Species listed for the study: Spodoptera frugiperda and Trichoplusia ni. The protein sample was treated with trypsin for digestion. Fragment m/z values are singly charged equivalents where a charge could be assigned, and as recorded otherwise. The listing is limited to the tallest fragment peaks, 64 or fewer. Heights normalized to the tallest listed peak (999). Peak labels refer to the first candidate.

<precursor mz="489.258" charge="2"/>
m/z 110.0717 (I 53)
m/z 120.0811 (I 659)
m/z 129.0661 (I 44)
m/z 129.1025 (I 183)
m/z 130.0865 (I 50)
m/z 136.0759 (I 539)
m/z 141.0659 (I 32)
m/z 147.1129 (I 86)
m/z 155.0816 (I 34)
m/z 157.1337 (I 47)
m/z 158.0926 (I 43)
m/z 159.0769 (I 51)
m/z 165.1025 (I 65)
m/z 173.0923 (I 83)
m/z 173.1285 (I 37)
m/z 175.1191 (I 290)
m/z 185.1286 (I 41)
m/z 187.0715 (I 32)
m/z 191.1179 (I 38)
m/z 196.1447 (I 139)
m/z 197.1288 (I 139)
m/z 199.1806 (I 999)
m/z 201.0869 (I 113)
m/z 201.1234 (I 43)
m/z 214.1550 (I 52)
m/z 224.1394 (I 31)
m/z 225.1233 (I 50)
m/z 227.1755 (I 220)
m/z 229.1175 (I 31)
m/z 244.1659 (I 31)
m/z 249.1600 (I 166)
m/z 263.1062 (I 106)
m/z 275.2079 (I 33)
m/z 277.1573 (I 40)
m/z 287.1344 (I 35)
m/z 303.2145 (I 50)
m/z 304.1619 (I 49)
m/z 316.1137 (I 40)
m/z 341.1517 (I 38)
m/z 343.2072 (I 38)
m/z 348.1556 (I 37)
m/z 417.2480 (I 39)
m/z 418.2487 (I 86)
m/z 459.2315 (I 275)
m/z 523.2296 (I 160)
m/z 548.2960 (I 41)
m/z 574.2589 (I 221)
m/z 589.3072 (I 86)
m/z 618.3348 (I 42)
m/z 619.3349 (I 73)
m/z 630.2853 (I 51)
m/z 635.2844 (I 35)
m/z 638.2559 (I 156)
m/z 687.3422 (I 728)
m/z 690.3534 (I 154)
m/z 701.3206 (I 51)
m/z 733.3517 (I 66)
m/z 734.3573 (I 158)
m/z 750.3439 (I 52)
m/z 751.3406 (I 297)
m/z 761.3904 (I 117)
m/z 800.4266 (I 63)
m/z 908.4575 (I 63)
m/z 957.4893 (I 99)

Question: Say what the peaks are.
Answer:
175.1191,y(1)+
523.2296,y(4)+
638.2559,y(5)+
751.3406,y(6)+
227.1755,b(2)+
158.0926,y(1)-NH3+
459.2315,y(4)-CH4SO+
574.2589,y(5)-CH4SO+
687.3422,y(6)-CH4SO+
800.4266,y(7)-CH4SO+
199.1806,a(2)+

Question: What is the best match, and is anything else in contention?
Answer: LILDSNM[Oxidation]R - 95%

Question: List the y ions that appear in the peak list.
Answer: y1, y4, y5 and y6.

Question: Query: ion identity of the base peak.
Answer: Ion: a(2)+. m/z: 199.1806. Corresponds to the first 2 residues (LI), charge 1+, minus CO.

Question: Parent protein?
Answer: RNA helicase (SFRICE_002475, A0A2H1VJZ5, Spodoptera frugiperda), residues 93 to 100 (shared; other genes: 2).

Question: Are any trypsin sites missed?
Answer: Zero missed sites.